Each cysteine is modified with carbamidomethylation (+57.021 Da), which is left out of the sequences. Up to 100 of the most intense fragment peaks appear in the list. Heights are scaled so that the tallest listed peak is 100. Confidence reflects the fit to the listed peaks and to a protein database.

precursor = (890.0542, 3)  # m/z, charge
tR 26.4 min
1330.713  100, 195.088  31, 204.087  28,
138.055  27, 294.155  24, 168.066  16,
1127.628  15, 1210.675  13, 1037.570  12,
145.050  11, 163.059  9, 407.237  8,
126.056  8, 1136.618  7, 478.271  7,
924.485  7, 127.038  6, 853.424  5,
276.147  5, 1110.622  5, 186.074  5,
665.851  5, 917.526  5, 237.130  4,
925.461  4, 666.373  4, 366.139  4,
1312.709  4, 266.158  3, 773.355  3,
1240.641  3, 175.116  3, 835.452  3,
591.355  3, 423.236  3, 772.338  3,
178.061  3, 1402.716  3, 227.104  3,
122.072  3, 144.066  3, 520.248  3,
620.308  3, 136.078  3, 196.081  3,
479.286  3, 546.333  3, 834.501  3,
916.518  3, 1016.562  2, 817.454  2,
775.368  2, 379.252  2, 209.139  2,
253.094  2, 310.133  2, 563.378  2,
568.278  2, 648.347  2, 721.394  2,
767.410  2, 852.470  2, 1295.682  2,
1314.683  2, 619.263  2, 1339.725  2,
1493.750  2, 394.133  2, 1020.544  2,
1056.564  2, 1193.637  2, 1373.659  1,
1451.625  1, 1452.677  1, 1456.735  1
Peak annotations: 138.055 -> oxonium HexNAc fragment, 144.066 -> oxonium HexNAc fragment, 168.066 -> oxonium HexNAc-2H2O, 175.116 -> y_1, 186.074 -> oxonium HexNAc-H2O, 195.088 -> b_2, 204.087 -> oxonium HexNAc, 266.158 -> a_3, 276.147 -> b_3-H2O, 294.155 -> b_3, 366.139 -> oxonium HexHexNAc, 407.237 -> b_4, 423.236 -> y_3, 478.271 -> b_5, 520.248 -> y_4-NH3, 591.355 -> b_6, 665.851 -> Y1²⁺, 721.394 -> y_6, 767.410 -> Y2²⁺, 817.454 -> y_7-NH3, 835.452 -> b_8-NH3, 852.470 -> b_8, 916.518 -> y_8-NH3, 1127.628 -> Y0, 1330.713 -> Y1
Candidate: GHVLALN[Glycan:HexNAc2Hex7]FTR
Estimated confidence: 90%
Modified residues: an N-glycan of composition HexNAc2Hex7 on N7; Elemental formula: C109H178N18O58; Error: -4.7 ppm; Intensity explained: 63%; Backbone bonds with an ion: 8 of 9; Species: Oryctolagus cuniculus

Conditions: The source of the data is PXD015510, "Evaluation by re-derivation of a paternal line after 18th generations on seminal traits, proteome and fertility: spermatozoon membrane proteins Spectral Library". Organism(s): Oryctolagus cuniculus cuniculus. The study asks whether 18 generations of selection for daily growth in a paternal rabbit line changed seminal traits, seminal plasma and sperm proteome, and fertility, comparing two groups re-derived from vitrified embryos. This dataset is the spectral library for spermatozoon membrane proteins, built from a pool of all membrane samples. Experimental condition: strain: paternal line R; material: spermatozoa. enzyme=trypsin. Data were collected on TripleTOF 5600.